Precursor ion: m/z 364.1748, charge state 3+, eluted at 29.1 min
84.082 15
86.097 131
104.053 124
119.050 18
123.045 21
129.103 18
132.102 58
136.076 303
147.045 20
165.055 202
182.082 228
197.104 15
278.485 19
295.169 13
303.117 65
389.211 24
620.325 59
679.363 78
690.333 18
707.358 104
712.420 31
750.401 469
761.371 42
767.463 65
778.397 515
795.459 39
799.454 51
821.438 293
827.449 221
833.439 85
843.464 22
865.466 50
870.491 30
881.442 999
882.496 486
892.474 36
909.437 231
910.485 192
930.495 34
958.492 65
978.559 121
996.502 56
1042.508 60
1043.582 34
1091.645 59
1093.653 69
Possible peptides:
  GRYSRSAMY (very strong)
Modifications: none
Cleavages seen: 4 of 8
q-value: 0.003
Measured neutral mass: 1089.503 Da
Peaks accounted for: a8 (881.442), b7 (778.397), a7 (750.401), imm. Y (136.076), b8 (909.437), y1 (182.082), imm. M (104.053), b6 (707.358), a6 (679.363), b5 (620.325), b7-NH3 (761.371), b6-NH3 (690.333), b2-NH3 (197.104)

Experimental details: This one is from Homo sapiens. Digestion: none; peptides measured without protease treatment. Analysis was carried out on orbitrap.